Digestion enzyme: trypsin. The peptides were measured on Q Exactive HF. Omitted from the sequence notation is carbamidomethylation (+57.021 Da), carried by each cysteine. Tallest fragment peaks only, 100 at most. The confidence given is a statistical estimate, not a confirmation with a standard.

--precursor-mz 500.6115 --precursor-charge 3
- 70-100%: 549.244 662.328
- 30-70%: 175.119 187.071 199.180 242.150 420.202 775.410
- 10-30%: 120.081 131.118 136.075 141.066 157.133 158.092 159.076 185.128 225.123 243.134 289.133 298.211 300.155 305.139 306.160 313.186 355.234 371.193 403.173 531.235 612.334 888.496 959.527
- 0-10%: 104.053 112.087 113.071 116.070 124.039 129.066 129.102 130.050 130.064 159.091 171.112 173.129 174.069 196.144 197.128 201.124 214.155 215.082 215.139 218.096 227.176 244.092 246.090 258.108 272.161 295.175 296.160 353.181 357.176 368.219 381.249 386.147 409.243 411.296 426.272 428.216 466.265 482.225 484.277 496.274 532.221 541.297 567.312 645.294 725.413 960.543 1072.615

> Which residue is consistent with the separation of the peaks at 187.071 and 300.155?
A residue mass of 113.084, that of leucine or isoleucine (L/I), matches the observed gap of 113.084.

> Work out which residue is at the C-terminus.
Arginine, i.e. R.

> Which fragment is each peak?
y4 549.244
y5 662.328
y1 175.119
internal-LQ 242.150
y6 775.410
y3 420.202
b2 187.071
internal-IL-CO 199.180
a2 159.076
b3 300.155
internal-LA 185.128
y8 959.527
y4-H2O 531.235
internal-EL-H2O 225.123
y7 888.496
internal-QLA 313.186
internal-LQL 355.234
y1-NH3 158.092
internal-LA-CO 157.133
y3-NH3 403.173
internal-ELQ 371.193
internal-LAI 298.211
y2-NH3 289.133
internal-EL 243.134
b6 612.334
y2 306.160
y9 1072.615
internal-ELQ-H2O 353.181
y4-NH3 532.221
internal-IL 227.176
internal-EL-CO 215.139
internal-LQLA 426.272
internal-ELQL 484.277
internal-IEN 357.176
b7 725.413
b4 428.216
internal-NM-CO 218.096
immonium M 104.053
internal-EN 244.092
b5 541.297
internal-LAIL 411.296
internal-NM 246.090
immonium R-NH3 112.087
a3 272.161
internal-LQ-CO 214.155

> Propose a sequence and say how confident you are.
GELQLAILIENMR - 99%

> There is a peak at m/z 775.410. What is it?
The signal at m/z 775.410 is annotated y6: the last 6 residues (LIENMR), charge 1+.

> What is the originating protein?
Large ribosomal subunit assembly factor BipA (bipA, A0A1I7NT25, Hyphomicrobium facile), residues 360 to 372 (other genes whose proteins hold it: 1).

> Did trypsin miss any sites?
None present.